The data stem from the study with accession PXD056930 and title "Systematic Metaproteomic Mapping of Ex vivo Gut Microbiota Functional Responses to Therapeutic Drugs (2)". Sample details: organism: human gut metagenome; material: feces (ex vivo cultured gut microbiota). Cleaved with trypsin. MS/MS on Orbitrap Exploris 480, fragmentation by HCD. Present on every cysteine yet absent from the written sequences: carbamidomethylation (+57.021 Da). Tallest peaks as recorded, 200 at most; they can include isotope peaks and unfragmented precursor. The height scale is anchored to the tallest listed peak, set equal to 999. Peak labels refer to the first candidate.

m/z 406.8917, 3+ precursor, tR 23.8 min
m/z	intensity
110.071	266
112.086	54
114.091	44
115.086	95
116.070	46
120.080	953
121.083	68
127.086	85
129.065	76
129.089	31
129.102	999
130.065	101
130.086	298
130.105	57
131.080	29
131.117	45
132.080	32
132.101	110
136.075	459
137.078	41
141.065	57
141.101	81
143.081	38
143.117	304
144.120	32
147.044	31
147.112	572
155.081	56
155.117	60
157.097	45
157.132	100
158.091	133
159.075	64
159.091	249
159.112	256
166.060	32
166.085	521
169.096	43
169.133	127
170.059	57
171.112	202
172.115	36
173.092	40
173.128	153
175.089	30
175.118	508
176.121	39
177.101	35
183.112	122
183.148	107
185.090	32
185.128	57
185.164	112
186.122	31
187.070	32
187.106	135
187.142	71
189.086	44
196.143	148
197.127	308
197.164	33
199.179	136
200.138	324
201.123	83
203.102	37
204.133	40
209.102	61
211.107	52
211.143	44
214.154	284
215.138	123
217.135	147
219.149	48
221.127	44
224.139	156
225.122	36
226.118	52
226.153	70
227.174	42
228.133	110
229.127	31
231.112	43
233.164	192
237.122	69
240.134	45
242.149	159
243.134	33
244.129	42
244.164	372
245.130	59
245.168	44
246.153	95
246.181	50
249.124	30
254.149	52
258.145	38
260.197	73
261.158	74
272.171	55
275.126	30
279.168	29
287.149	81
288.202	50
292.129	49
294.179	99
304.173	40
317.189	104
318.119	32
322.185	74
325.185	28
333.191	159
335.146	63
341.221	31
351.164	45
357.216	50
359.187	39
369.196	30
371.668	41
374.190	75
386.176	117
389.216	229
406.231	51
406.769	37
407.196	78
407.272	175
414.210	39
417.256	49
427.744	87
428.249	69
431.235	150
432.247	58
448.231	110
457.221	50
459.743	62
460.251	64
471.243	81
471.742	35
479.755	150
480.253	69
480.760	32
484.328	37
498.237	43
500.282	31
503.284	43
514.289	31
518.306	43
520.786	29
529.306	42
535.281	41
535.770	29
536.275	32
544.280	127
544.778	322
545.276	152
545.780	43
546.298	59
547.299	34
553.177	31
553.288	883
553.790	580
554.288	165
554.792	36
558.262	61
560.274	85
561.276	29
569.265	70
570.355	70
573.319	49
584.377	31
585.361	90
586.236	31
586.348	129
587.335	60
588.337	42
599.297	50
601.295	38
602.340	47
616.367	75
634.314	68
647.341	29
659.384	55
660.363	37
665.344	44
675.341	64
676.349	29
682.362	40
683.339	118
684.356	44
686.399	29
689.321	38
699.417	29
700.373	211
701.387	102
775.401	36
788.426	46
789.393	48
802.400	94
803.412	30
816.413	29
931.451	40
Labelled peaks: 175.118 (y1); 246.153 (y2); 317.189 (y3); 431.235 (y4); 560.274 (y5); 689.321 (y6); 802.400 (y7); 479.755 (y8^2); 553.288 (y9^2); 369.196 (y9^3); 261.158 (b2); 417.256 (b3); 659.384 (b5); 788.426 (b6); 158.091 (y1-NH3); 229.127 (y2-NH3); 414.210 (y4-NH3); 471.243 (y8-NH3^2); 544.280 (y9-H2O^2); 544.778 (y9-NH3^2); 233.164 (a2); 546.298 (int. FRLE); 112.086 (Imm-R-NH3); 120.080 (Imm-F); 121.083 (Imm-F 13C); 176.121 (y1 13C); 471.742 (y8-NH3^2 13C); 480.253 (y8^2 13C); 545.276 (y9-NH3^2 13C); 545.780 (y9-NH3^2 13C2); 547.299 (int. FRLE 13C); 553.790 (y9^2 13C); 554.288 (y9^2 13C2); 554.792 (y9^2 13C3); 561.276 (y5 13C)
Candidate: IFRLEENAAR
Match confidence: secure, 99%
Modified residues: none
Chemical formula: C53H87N17O16
Theoretical neutral mass: 1217.6517 Da
Intensity explained: 27%
Residues the ladder does not order: none